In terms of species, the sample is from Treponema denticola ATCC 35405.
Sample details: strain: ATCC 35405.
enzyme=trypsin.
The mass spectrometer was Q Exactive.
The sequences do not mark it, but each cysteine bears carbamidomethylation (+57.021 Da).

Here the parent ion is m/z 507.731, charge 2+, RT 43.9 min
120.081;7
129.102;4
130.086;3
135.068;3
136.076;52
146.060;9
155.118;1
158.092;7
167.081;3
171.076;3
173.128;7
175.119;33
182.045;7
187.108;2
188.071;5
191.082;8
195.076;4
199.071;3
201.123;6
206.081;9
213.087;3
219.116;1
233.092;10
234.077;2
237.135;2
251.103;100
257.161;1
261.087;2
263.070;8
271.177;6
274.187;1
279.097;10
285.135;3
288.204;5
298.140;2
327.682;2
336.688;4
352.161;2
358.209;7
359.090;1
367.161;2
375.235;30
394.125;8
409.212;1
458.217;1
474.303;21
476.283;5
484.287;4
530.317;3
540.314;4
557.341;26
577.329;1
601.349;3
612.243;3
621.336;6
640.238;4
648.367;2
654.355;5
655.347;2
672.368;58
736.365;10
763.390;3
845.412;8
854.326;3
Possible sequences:
* DYDM(+15.99)VSLR - secure, 99%
Mods: oxidation on M4 | Formula: C42H67N11O16S | Monoisotopic mass: 1013.4488 Da | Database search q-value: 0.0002 | Neutral mass: 1013.447 Da | Residues the ladder does not order: D1-Y2
Peak labels:
* 136.076 = Imm-Y
* 158.092 = y1-NH3
* 173.128 = internal SL-CO
* 175.119 = y1
* 187.108 = internal VS
* 201.123 = internal SL
* 251.103 = a2
* 261.087 = b2-H2O
* 263.070 = internal DM(+15.99)
* 271.177 = y2-NH3
* 279.097 = b2
* 288.204 = y2
* 358.209 = y3-NH3
* 375.235 = y3
* 394.125 = b3
* 474.303 = y4
* 557.341 = y5-CH4SO
* 621.336 = y5
* 672.368 = y6-CH4SO
* 736.365 = y6
Likely also present: EEDFHVDATTTVR, 3+, precursor 507.24. Ions: y2 274.187, y4 476.283, y5 577.329, y6 648.367, y7 763.390